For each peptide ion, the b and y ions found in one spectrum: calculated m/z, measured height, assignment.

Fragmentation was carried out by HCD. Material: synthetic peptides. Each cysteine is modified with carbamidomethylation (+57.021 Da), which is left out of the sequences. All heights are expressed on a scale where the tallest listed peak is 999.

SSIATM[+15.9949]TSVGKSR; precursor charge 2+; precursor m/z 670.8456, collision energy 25
#1 262.151: I = 220 [y2]
#2 288.155: I = 193 [b3]
#3 359.193: I = 249 [b4]
#4 447.267: I = 344 [y4]
#5 491.753: I = 420 [y9^2]
#6 527.271: I = 999 [y10^2]
#7 546.336: I = 129 [y5]
#8 583.814: I = 363 [y11^2]
#9 633.368: I = 317 [y6]
#10 708.323: I = 106 [b7]
#11 734.416: I = 387 [y7]
#12 881.451: I = 344 [y8]
#13 982.499: I = 722 [y9]
#14 1053.536: I = 580 [y10]

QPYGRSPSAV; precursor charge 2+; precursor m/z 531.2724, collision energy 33
#1 118.086: I = 518 [y1]
#2 189.123: I = 359 [y2]
#3 226.119: I = 15 [b2]
#4 276.155: I = 14 [y3]
#5 301.656: I = 13 [b5^2]
#6 373.208: I = 101 [y4]
#7 389.182: I = 13 [b3]
#8 418.717: I = 17 [y8^2]
#9 437.214: I = 23 [b8^2]
#10 446.203: I = 20 [b4]
#11 460.240: I = 29 [y5]
#12 467.243: I = 207 [y9^2]
#13 472.733: I = 621 [b9^2]
#14 602.305: I = 12 [b5]
#15 616.341: I = 44 [y6]
#16 673.363: I = 380 [y7]
#17 689.337: I = 7 [b6]
#18 836.426: I = 999 [y8]
#19 933.479: I = 72 [y9]
#20 944.458: I = 12 [b9]

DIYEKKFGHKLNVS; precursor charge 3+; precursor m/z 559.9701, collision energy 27
#1 106.050: I = 141 [y1]
#2 205.118: I = 57 [y2]
#3 229.118: I = 213 [b2]
#4 349.203: I = 17 [y6^2]
#5 392.182: I = 38 [b3]
#6 451.248: I = 30 [y8^2]
#7 515.296: I = 37 [y9^2]
#8 579.343: I = 143 [y10^2]
#9 623.833: I = 57 [b10^2]
#10 643.864: I = 161 [y11^2]
#11 680.375: I = 54 [b11^2]
#12 697.399: I = 26 [y6]
#13 725.396: I = 999 [y12^2]
#14 737.396: I = 136 [b12^2]
#15 754.421: I = 38 [y7]
#16 777.414: I = 25 [b6]
#17 781.938: I = 21 [y13^2]
#18 786.930: I = 192 [b13^2]
#19 901.489: I = 34 [y8]
#20 1029.584: I = 18 [y9]

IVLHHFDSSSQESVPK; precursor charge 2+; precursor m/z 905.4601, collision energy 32
#1 147.113: I = 130 [y1]
#2 213.160: I = 90 [b2]
#3 244.166: I = 999 [y2]
#4 343.234: I = 45 [y3]
#5 430.266: I = 38 [y4]
#6 463.303: I = 155 [b4]
#7 600.362: I = 102 [b5]
#8 626.309: I = 88 [b11^2]
#9 674.312: I = 100 [y12^2]
#10 690.831: I = 118 [b12^2]
#11 734.347: I = 89 [b13^2]
#12 742.842: I = 145 [y13^2]
#13 747.430: I = 61 [b6]
#14 799.384: I = 53 [y14^2]
#15 861.431: I = 29 [y8]
#16 862.457: I = 95 [b7]
#17 948.463: I = 48 [y9]
#18 949.489: I = 29 [b8]
#19 1063.490: I = 45 [y10]
#20 1210.559: I = 125 [y11]
#21 1347.618: I = 148 [y12]
#22 1380.654: I = 51 [b12]
#23 1566.755: I = 63 [b14]

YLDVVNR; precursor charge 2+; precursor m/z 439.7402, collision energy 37
#1 175.119: I = 339 [y1]
#2 277.155: I = 64 [b2]
#3 289.162: I = 88 [y2]
#4 388.230: I = 210 [y3]
#5 392.182: I = 46 [b3]
#6 487.299: I = 579 [y4]
#7 602.326: I = 999 [y5]
#8 715.410: I = 260 [y6]

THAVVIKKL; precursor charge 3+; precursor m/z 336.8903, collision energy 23
#1 132.102: I = 51 [y1]
#2 194.650: I = 17 [y3^2]
#3 239.114: I = 493 [b2]
#4 251.192: I = 169 [y4^2]
#5 254.648: I = 5 [b5^2]
#6 260.197: I = 440 [y2]
#7 300.726: I = 165 [y5^2]
#8 310.151: I = 369 [b3]
#9 311.190: I = 8 [b6^2]
#10 350.260: I = 74 [y6^2]
#11 385.779: I = 544 [y7^2]
#12 388.292: I = 671 [y3]
#13 409.219: I = 999 [b4]
#14 439.285: I = 155 [b8^2]
#15 454.308: I = 496 [y8^2]
#16 501.376: I = 519 [y4]
#17 508.288: I = 530 [b5]
#18 600.444: I = 278 [y5]
#19 621.372: I = 60 [b6]
#20 699.513: I = 30 [y6]
#21 749.467: I = 17 [b7]
#22 770.550: I = 14 [y7]

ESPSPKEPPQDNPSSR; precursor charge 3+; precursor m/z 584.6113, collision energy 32
#1 175.119: I = 44 [y1]
#2 217.082: I = 151 [b2]
#3 223.622: I = 240 [y4^2]
#4 262.151: I = 31 [y2]
#5 280.643: I = 24 [y5^2]
#6 314.135: I = 7 [b3]
#7 349.183: I = 101 [y3]
#8 401.167: I = 11 [b4]
#9 402.186: I = 6 [y7^2]
#10 426.709: I = 6 [b8^2]
#11 446.236: I = 999 [y4]
#12 450.712: I = 159 [y8^2]
#13 475.235: I = 19 [b9^2]
#14 499.239: I = 756 [y9^2]
#15 560.279: I = 546 [y5]
#16 563.760: I = 8 [y10^2]
#17 626.314: I = 13 [b6]
#18 627.807: I = 73 [y11^2]
#19 675.306: I = 656 [y6]
#20 676.334: I = 984 [y12^2]
#21 702.326: I = 20 [b13^2]
#22 719.850: I = 247 [y13^2]
#23 755.357: I = 47 [b7]
#24 768.376: I = 284 [y14^2]
#25 803.364: I = 174 [y7]
#26 811.892: I = 17 [y15^2]
#27 852.410: I = 26 [b8]
#28 900.417: I = 148 [y8]
#29 949.463: I = 7 [b9]
#30 997.470: I = 464 [y9]
#31 1077.521: I = 10 [b10]
#32 1126.512: I = 96 [y10]
#33 1192.548: I = 10 [b11]
#34 1254.607: I = 12 [y11]
#35 1306.591: I = 6 [b12]
#36 1351.660: I = 7 [y12]

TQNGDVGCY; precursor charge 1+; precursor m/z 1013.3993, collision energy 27
#1 230.114: I = 639 [b2]
#2 342.112: I = 402 [y2]
#3 344.156: I = 120 [b3]
#4 399.133: I = 272 [y3]
#5 401.178: I = 106 [b4]
#6 498.202: I = 672 [y4]
#7 516.205: I = 999 [b5]
#8 613.229: I = 84 [y5]
#9 615.273: I = 630 [b6]
#10 670.250: I = 258 [y6]
#11 672.295: I = 260 [b7]
#12 784.293: I = 554 [y7]
#13 832.325: I = 365 [b8]

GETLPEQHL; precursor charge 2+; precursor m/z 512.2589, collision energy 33
#1 132.102: I = 10 [y1]
#2 187.071: I = 290 [b2]
#3 269.161: I = 273 [y2]
#4 288.119: I = 344 [b3]
#5 312.161: I = 197 [y5^2]
#6 368.703: I = 8 [y6^2]
#7 397.219: I = 91 [y3]
#8 401.203: I = 11 [b4]
#9 526.262: I = 56 [y4]
#10 623.315: I = 999 [y5]
#11 736.399: I = 78 [y6]
#12 837.446: I = 63 [y7]

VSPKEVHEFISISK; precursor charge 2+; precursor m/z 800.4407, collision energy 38
#1 147.113: I = 411 [y1]
#2 187.108: I = 117 [b2]
#3 234.145: I = 999 [y2]
#4 347.229: I = 172 [y3]
#5 412.255: I = 68 [b4]
#6 434.261: I = 307 [y4]
#7 453.738: I = 199 [b8^2]
#8 480.761: I = 66 [y8^2]
#9 527.272: I = 356 [b9^2]
#10 541.298: I = 183 [b5]
#11 547.345: I = 111 [y5]
#12 640.366: I = 81 [b6]
#13 658.864: I = 68 [y11^2]
#14 694.413: I = 187 [y6]
#15 707.390: I = 172 [y12^2]
#16 750.906: I = 96 [y13^2]
#17 823.456: I = 211 [y7]
#18 906.468: I = 89 [b8]
#19 960.515: I = 290 [y8]
#20 1059.583: I = 135 [y9]
#21 1188.626: I = 209 [y10]
#22 1316.721: I = 64 [y11]
#23 1413.774: I = 70 [y12]

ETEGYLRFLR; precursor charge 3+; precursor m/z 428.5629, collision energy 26
#1 175.119: I = 22 [y1]
#2 218.139: I = 1 [y3^2]
#3 231.098: I = 18 [b2]
#4 288.203: I = 9 [y2]
#5 296.190: I = 85 [y4^2]
#6 352.732: I = 232 [y5^2]
#7 434.264: I = 128 [y6^2]
#8 435.271: I = 38 [y3]
#9 462.774: I = 999 [y7^2]
#10 527.296: I = 668 [y8^2]
#11 577.819: I = 102 [y9^2]

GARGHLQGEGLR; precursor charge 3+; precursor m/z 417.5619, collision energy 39
#1 129.066: I = 60 [b2]
#2 175.119: I = 317 [y1]
#3 240.127: I = 258 [b5^2]
#4 285.167: I = 96 [b3]
#5 288.203: I = 19 [y2]
#6 296.669: I = 62 [b6^2]
#7 342.188: I = 72 [b4]
#8 345.224: I = 301 [y3]
#9 360.699: I = 26 [b7^2]
#10 389.209: I = 24 [b8^2]
#11 474.267: I = 68 [y4]
#12 479.247: I = 999 [b5]
#13 482.241: I = 24 [b10^2]
#14 531.289: I = 525 [y5]
#15 592.331: I = 130 [b6]
#16 659.347: I = 236 [y6]
#17 772.431: I = 50 [y7]

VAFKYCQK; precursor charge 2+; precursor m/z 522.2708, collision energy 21
#1 147.113: I = 94 [y1]
#2 171.113: I = 238 [b2]
#3 318.181: I = 49 [b3]
#4 435.202: I = 43 [y3]
#5 437.218: I = 999 [y6^2]
#6 446.276: I = 35 [b4]
#7 472.737: I = 452 [y7^2]
#8 598.265: I = 339 [y4]
#9 726.360: I = 272 [y5]
#10 873.429: I = 457 [y6]
#11 897.429: I = 110 [b7]
#12 944.466: I = 53 [y7]